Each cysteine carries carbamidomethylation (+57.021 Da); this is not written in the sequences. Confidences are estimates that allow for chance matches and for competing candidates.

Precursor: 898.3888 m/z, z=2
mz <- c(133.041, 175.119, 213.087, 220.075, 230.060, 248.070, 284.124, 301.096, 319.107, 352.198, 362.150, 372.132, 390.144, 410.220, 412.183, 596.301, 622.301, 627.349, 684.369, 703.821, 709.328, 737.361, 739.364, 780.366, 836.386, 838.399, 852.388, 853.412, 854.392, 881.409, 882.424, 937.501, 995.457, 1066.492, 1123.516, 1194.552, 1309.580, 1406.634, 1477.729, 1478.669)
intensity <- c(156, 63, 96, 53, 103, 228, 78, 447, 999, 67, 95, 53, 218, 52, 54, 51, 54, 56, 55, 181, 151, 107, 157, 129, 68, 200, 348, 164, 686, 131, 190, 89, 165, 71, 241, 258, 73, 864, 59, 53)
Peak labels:
  175.12 y1
  622.30 y5
  709.33 y6
  780.37 y7
  881.41 y8
  995.46 y9
  1066.49 y10
  1123.52 y11
  1194.55 y12
  1309.58 y13
  1406.63 y14
  703.82 y14 2+
  248.07 b2
  319.11 b3
  390.14 b4
  230.06 b2-H2O
  301.10 b3-H2O
  372.13 b4-H2O
  133.04 a1
  220.08 a2
  362.15 a4
  213.09 int PD
  284.12 int APD
  412.18 int PDAGA
Rank 1: CSAAPDAGANTASTTNMR (99%)
Calculated mass: 1794.7625 Da
Precursor mass error: +0.3 ppm
Bond coverage: 13 of 17
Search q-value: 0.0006
Measured neutral mass: 1794.763 Da
Residues the ladder does not order: C1-S2, T14-M17

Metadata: Digestion: trypsin. Which instrument and fragmentation? Q Exactive and HCD.